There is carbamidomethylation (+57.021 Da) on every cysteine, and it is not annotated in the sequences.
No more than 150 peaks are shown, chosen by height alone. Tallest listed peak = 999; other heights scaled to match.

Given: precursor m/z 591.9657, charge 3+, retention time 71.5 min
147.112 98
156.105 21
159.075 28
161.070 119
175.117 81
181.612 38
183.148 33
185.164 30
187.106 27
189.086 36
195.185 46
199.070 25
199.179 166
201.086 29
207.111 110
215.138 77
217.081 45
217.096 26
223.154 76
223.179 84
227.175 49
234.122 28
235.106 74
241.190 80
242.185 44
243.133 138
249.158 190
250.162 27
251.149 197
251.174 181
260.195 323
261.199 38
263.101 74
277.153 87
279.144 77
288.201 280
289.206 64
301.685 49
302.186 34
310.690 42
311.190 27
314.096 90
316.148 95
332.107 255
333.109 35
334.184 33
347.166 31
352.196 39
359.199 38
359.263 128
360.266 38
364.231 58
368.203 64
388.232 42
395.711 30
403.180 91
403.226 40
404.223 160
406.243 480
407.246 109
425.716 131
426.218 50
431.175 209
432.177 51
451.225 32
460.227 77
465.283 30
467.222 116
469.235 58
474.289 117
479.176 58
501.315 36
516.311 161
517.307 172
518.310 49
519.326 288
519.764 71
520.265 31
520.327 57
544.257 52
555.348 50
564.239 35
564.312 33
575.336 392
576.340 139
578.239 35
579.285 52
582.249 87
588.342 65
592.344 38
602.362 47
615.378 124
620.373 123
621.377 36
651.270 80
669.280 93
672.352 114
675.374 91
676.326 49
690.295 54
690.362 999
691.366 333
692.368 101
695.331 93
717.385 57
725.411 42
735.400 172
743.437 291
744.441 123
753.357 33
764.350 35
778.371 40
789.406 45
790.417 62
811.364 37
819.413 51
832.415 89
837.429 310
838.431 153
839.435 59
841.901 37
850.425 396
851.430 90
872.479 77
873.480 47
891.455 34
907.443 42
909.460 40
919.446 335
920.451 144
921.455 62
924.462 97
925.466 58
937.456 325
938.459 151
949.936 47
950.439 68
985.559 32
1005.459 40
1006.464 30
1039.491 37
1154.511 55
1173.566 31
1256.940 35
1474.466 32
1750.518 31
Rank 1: [Acetyl]-IIHLTDDSFDTDVLK
Match probability: 0.80
Competing matches: none close
Measured neutral mass: 1772.875 Da
Fragment matches: 690.362 = y6, 406.243 = b3, 850.425 = b7, 575.336 = y5, 919.446 = b8-H2O, 691.366 = y6 isotope, 937.456 = b8, 260.195 = y2, 837.429 = y7, 519.326 = b4, 332.107 = internal-TDD, 431.175 = internal-DTDV, 251.149 = internal-IH, 251.174 = b2-H2O, 735.400 = b6, 838.431 = y7 isotope, 938.459 = b8 isotope, 920.451 = b8-H2O isotope, 576.340 = y5 isotope, 425.716 = b7^2+, 359.263 = y3, 620.373 = b5, 474.289 = y4, 467.222 = internal-HLTD, 672.352 = y6-H2O, 207.111 = internal-SF-CO, 407.246 = b3 isotope, 692.368 = y6 2nd isotope, 147.112 = y1, 924.462 = y8, 316.148 = internal-TDV, 851.430 = b7 isotope, 314.096 = internal-TDD-H2O, 832.415 = b7-H2O, 241.190 = a2, 215.138 = internal-LT, 460.227 = b8-H2O^2+, 223.154 = internal-IH-CO, 263.101 = internal-FD, 235.106 = internal-SF, 368.203 = b6^2+, 921.455 = b8-H2O 2nd isotope, 839.435 = y7 2nd isotope, 479.176 = internal-FDTD, 925.466 = y8 isotope, 364.231 = internal-IHL, 469.235 = b8^2+, 717.385 = b6-H2O, 520.327 = b4 isotope, 1154.511 = y10, 819.413 = y7-H2O, 432.177 = internal-DTDV isotope, 426.218 = b7^2+ isotope, 301.685 = b5-H2O^2+, 602.362 = b5-H2O, 217.081 = internal-TD, 242.185 = y2-H2O, 310.690 = b5^2+, 388.232 = b3-H2O, 907.443 = y8-NH3, 909.460 = a8, 352.196 = internal-HLT, 261.199 = y2 isotope, 359.199 = b6-H2O^2+, 360.266 = y3 isotope, 1039.491 = y9, 189.086 = internal-TD-CO, 621.377 = b5 isotope, 501.315 = b4-H2O, 333.109 = internal-TDD isotope, 302.186 = b5-H2O^2+ isotope, 753.357 = y13^2+, 334.184 = internal-HLT-H2O, 311.190 = b5^2+ isotope, 217.096 = internal-SF-H2O, 199.070 = internal-TD-H2O

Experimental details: Proteins were subjected to digestion with trypsin. MS2 spectra: HCD, acquired on Orbitrap Fusion Lumos.